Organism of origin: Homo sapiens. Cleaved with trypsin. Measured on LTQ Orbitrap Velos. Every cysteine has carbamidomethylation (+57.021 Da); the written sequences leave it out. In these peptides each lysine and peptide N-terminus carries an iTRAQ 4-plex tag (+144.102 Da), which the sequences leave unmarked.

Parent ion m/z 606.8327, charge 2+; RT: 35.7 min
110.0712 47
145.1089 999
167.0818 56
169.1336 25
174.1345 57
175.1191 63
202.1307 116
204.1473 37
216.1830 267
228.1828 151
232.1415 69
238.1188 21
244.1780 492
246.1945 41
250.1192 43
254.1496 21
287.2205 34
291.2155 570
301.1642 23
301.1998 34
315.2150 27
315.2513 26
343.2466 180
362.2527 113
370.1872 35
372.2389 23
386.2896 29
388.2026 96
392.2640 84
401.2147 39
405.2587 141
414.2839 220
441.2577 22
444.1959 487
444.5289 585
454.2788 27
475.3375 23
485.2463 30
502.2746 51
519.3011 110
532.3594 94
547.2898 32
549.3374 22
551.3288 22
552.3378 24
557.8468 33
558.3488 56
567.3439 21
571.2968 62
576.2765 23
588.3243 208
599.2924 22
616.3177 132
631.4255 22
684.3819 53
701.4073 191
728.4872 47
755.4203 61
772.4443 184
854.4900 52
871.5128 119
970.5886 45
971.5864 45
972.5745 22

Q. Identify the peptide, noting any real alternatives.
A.
#1 VVALS[Phospho]NNK (prob. 99%)

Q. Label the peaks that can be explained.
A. tag ion at 145.1089, a1 at 216.1830, b1 at 244.1780, y1 at 291.2155, a2 at 315.2513, b2 at 343.2466, a3 at 386.2896, y2 at 405.2587, b3 at 414.2839, y7++ at 485.2463, y3-NH3 at 502.2746, y3 at 519.3011, p-H3PO4++ at 557.8468, y4-H3PO4 at 588.3243, y5-H3PO4 at 701.4073, y6-H3PO4 at 772.4443, y7-H3PO4 at 871.5128

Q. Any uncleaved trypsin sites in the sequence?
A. Missed sites: 0.

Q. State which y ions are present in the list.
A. y1, y2, y3 and y7.